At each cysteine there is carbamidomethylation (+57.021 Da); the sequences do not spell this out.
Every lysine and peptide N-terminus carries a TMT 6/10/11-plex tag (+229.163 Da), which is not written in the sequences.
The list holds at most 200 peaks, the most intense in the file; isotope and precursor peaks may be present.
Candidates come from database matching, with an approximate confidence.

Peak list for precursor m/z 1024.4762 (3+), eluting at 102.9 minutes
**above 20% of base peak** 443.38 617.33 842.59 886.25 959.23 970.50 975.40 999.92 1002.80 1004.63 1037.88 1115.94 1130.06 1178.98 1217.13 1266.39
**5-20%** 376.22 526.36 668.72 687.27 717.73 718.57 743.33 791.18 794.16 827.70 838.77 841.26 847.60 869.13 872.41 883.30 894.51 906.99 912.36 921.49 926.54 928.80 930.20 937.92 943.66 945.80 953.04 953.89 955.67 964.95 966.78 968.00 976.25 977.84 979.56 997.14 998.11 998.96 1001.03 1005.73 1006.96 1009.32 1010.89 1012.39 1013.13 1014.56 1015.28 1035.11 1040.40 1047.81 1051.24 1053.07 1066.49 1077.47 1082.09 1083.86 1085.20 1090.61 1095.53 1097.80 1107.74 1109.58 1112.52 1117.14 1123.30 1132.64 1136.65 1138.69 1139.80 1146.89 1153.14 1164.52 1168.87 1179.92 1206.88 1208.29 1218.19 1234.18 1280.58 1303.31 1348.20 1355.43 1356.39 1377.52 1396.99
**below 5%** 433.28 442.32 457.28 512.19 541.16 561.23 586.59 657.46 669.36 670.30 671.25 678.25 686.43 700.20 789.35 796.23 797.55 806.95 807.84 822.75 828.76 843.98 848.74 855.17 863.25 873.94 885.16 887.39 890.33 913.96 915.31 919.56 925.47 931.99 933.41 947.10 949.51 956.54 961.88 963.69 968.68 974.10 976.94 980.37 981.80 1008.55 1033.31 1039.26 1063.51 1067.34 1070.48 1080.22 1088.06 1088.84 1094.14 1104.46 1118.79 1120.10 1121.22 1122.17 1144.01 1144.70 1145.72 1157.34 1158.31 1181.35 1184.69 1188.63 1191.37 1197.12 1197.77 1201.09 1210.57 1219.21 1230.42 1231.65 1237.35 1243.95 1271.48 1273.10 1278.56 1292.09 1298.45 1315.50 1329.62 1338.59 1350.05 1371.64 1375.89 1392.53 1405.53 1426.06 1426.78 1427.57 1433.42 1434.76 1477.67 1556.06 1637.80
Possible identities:
#1 SGS(+79.97)PRPTEPTDFLM(+15.99)LFEGS(+79.97)PSGK, 90%
Molecular formula: C123[13C]8H207N29[15N]2O47P2S
Monoisotopic mass: 3070.4166 Da
Source protein: Centrosomal protein of 131 kDa (CEP131, Q9UPN4)
Position in protein: 87-109
Observed mass: 3070.407 Da
Marked peaks: b19-H3PO4++ = 1178.98; y7 = 970.50; b3-H3PO4 = 443.38; y4 = 617.33; y20++ = 1266.39; b16-H3PO4++ = 1002.80; y20-H3PO4++ = 1217.13; b7-NH3 = 975.40; b17++ = 1115.94; y7-H3PO4 or b14-H3PO4++ = 872.41; b11++ = 717.73; b5 = 794.16; b14++ = 921.49; y6-H3PO4 = 743.33; b15++ = 977.84; b15-H3PO4++ = 928.80; b11-H3PO4++ = 668.72; y18-H3PO4++ = 1090.61; y10 = 1377.52; y9-H3PO4 = 1132.64; y1 = 376.22; y5-H3PO4 = 686.43; y12 = 1637.80; b3 = 541.16; y2 = 433.28

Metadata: The sample was prepared from Homo sapiens. The study examines how short (3 h) amino acid withdrawal remodels the phosphoproteome of cytosolic and nuclear fractions of HEK293T cells. Fractionated samples from fed and starved cells were combined by TMT labelling, enriched for phosphopeptides and split into high-pH fractions. The sample: strain: HEK293T; material: cells; extract: phosphopeptide enrichment (Fe-NTA); fraction: 6. The peptides result from digestion with trypsin. Fragmentation by CID; spectra measured on Orbitrap Fusion Lumos. Expect fragment mass errors of up to 0.5 m/z.